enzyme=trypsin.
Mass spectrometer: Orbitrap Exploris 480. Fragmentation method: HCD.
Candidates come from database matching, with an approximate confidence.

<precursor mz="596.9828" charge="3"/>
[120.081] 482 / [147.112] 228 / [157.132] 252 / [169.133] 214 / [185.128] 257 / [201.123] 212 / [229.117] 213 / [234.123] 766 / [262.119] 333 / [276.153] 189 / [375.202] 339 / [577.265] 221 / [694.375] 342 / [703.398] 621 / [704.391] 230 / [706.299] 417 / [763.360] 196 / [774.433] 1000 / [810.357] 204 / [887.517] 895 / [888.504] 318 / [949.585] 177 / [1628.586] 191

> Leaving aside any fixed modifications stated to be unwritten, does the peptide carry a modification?
None to report.

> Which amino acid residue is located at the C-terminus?
Lysine, written K.

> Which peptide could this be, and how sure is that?
NFISDEPVLASNLLEK
Assignment confidence: confident, 99%
Close rivals: none

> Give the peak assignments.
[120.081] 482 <F immonium> / [147.112] 228 <y1> / [157.132] 252 <internal LA-CO> / [169.133] 214 <unassigned> / [185.128] 257 <internal LA> / [201.123] 212 <internal IS> / [229.117] 213 <unassigned> / [234.123] 766 <a2> / [262.119] 333 <b2> / [276.153] 189 <y2> / [375.202] 339 <b3> / [577.265] 221 <b5> / [694.375] 342 <unassigned> / [703.398] 621 <y6> / [704.391] 230 <unassigned> / [706.299] 417 <b6> / [763.360] 196 <unassigned> / [774.433] 1000 <y7> / [810.357] 204 <unassigned> / [887.517] 895 <y8> / [888.504] 318 <unassigned> / [949.585] 177 <unassigned> / [1628.586] 191 <unassigned>

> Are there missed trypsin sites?
None were missed.

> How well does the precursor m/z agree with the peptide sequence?
Referenced to the computed m/z of 596.9841, the error is -2.2 ppm.

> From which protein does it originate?
BTB and MATH domain-containing protein 40 (bath-40, Q9NF14), residues 370 to 385.

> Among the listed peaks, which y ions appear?
y1, y2, y6, y7 and y8.